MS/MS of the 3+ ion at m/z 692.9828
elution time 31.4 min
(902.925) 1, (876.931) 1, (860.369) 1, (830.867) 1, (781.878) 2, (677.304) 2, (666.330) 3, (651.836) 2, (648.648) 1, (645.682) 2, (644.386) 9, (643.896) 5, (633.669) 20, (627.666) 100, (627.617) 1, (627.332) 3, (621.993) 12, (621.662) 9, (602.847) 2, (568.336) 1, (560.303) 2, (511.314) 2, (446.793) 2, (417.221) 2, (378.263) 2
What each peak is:
y3 417.221
y5 677.304
b5^2 560.303
b9^2 830.867
y7-98 860.369
b3-98^2 378.263
b4-98^2 446.793
b5-98^2 511.314
b6-98^2 568.336
b7-98^2 651.836
b9-98^2 781.878
b11-98^2 902.925
Candidate peptides:
1) (+229.16)-K(+229.16)VS(+79.97)HENS(+79.97)MENQR [90%]
Modified residues: a TMT 6/10/11-plex tag on the N-terminus, a TMT 6/10/11-plex tag on K1, phosphorylation on S3 and phosphorylation on S7 | Chemical formula: C73[13C]8H137N23[15N]2O32P2S | Calculated monoisotopic mass: 2075.9267 Da | Precursor error: -0.0 ppm | Bond coverage: 3 of 11 | From protein: Uncharacterized protein (PF3D7_1413700, Q8ILV8) | Protein's organism: Plasmodium falciparum | Order not shown by the fragments: K1-E5, N6-S7, M8-E9, N10-R12

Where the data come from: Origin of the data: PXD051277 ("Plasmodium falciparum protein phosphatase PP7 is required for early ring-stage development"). Taxonomy: Plasmodium falciparum 3D7. Recorded for this sample: strain: 3D7 DiCre PP7-HA:loxP; material: schizonts (saponin-lysed parasite pellet); medium: RPMI 1640 with Albumax II in human erythrocytes; extract: SMOAC phosphopeptide enrichment, basic reversed-phase fractionation; tmt channels: vehicle (DMSO) vs rapamycin-induced PP7 disruption, 5 each; fraction: fraction 4. The protease here was trypsin. Instrument = Orbitrap Eclipse; fragmentation = CID.